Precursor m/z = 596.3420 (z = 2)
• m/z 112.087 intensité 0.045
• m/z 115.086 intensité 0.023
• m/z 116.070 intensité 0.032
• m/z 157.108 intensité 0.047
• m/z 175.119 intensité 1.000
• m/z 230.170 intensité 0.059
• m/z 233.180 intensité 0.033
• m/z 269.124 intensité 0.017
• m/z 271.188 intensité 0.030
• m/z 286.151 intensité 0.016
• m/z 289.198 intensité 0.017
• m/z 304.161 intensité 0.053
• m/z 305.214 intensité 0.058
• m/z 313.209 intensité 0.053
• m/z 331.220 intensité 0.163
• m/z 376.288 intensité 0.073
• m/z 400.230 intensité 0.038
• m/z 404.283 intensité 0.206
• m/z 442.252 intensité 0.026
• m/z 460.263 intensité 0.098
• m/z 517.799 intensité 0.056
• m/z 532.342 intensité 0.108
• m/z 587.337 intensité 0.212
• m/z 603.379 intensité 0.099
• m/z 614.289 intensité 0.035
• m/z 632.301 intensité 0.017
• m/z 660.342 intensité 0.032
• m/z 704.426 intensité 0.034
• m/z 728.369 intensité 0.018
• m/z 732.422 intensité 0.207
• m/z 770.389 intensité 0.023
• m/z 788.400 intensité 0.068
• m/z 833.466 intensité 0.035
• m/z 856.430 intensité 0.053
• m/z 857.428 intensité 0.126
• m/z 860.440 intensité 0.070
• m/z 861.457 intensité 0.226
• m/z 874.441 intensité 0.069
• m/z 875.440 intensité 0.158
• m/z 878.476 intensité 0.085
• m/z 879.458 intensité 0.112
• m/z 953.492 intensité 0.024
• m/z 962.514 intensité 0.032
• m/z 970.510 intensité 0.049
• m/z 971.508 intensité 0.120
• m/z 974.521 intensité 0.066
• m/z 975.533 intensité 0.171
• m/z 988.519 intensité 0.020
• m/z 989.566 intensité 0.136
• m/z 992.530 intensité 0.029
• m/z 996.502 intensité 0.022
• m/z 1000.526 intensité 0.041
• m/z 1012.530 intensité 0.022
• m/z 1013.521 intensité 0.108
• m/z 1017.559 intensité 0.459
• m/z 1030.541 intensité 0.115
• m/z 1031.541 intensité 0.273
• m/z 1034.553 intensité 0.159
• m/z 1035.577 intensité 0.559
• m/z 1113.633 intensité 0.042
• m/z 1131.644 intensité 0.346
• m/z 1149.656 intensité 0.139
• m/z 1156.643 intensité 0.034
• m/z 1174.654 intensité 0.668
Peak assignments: 175.119 [y1], 331.220 [y2], 460.263 [y3], 660.342 [y5], 788.400 [y6], 404.283 [b1], 532.342 [b2], 603.379 [b3], 732.422 [b4], 861.457 [b5], 1017.559 [b6], 157.108 [y1-H2O], 313.209 [y2-H2O], 442.252 [y3-H2O], 286.151 [y4-H2O²⁺], 770.389 [y6-H2O], 376.288 [a1], 704.426 [a4], 833.466 [a5], 989.566 [a6], 587.337 [prec-H2O²⁺], 112.087 [imm R-NH3], 305.214 [whole tag]
ID: (+304.21)-VQAEERR
Confidence in the match: 98%
Monoisotopic mass: 1190.6692 Da
Precursor mass error: +0.2 ppm
Cleavages seen: 6 of 6
Taxon: Mus musculus

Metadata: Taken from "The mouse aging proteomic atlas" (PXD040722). Taxonomy: Mus musculus. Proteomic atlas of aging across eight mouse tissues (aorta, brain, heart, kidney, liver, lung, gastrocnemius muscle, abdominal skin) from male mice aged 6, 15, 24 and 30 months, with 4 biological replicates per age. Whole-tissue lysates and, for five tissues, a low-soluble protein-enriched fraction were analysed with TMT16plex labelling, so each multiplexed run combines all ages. Sample conditions: strain: C57BL/6J; genotype: wild type; mixed in run: ages 6, 15, 24 and 30 months. Enzyme: trypsin. MS used: Orbitrap Fusion Lumos.